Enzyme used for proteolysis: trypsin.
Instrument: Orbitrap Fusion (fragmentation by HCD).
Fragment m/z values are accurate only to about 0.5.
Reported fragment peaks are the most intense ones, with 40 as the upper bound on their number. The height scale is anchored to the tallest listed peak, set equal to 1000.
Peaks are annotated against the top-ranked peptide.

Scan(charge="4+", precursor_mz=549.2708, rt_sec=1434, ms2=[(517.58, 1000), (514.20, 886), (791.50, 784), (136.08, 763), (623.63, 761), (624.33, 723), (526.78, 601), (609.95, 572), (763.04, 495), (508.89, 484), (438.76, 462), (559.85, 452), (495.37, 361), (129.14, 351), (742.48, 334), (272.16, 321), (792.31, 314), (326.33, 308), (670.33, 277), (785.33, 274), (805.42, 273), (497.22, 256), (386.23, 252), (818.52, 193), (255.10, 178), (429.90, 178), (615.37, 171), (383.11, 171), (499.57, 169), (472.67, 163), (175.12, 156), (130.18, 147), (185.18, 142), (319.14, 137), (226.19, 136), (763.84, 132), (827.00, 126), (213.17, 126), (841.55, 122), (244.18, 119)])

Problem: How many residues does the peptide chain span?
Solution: It contains 18 residues.

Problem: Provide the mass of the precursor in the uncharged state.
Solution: Neutral mass: 2193.054 Da; formula: (m/z − 1.00728) × 4.

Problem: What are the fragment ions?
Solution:
175.12  y1 +R
386.23  y3 +NP
514.20  y4 +Q
670.33  y6 +GV
785.33  y7 +D
438.76  b7 2+
495.37  b8 2+ +L
623.63  b10 2+ +QE
763.04  b12 2+ +YD
508.89  b12 3+
791.50  b13 2+ +G
497.22  y4-NH3
129.14  a1
244.18  a2
255.10  b2-NH3 or y2-NH3
272.16  y2 or b2
136.08  immonium Y

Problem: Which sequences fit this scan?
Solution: {"RDFTRAELQEYDGVQNPR": 0.99}

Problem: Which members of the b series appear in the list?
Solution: b7, b8, b10, b12 and b13.

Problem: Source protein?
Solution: Membrane-associated progesterone receptor component 1 (pgrmc1.L, Q6GQL5), residues 52 to 69.

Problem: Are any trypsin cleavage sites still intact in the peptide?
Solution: Yes, 2; the enzyme did not cut after R1 and R5.

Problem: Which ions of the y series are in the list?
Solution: y1, y3, y4, y6 and y7.